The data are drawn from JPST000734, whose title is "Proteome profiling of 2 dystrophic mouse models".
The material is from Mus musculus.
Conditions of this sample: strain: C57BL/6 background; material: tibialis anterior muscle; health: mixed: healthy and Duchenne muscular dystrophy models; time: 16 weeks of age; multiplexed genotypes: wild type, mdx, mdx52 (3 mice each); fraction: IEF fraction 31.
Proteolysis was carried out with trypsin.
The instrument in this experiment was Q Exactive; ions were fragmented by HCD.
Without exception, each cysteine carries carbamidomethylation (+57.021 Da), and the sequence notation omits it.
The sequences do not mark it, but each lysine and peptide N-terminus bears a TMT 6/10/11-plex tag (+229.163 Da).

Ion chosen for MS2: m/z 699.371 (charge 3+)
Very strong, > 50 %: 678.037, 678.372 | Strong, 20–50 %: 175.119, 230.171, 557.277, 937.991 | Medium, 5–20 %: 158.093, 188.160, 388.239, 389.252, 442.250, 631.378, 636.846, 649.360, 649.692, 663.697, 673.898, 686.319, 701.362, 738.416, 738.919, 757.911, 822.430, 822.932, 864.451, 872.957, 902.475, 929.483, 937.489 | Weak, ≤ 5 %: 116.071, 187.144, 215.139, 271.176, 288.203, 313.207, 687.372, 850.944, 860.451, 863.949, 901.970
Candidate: M[Oxidation]EDETQKELETLR, very high
Modifications: oxidation on M1 | Formula: C82[13C]8H152N20[15N]2O32S | Theoretical neutral mass: 2095.0873 Da | Explained intensity: 66% | Bond coverage: 7 of 12 | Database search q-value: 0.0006 | Organism: Mus musculus
Matched peaks:
678.372	parent-CH4SO³⁺+i
678.037	parent-CH4SO³⁺
230.171	intact tag
175.119	y1
557.277	b3-CH4SO
389.252	y3
738.919	y10²⁺+i
738.416	y10²⁺
631.378	y5
673.898	y9²⁺
686.319	b4-CH4SO
158.093	y1-NH3
442.250	b2-CH4SO
860.451	y12²⁺
288.203	y2
271.176	y2-NH3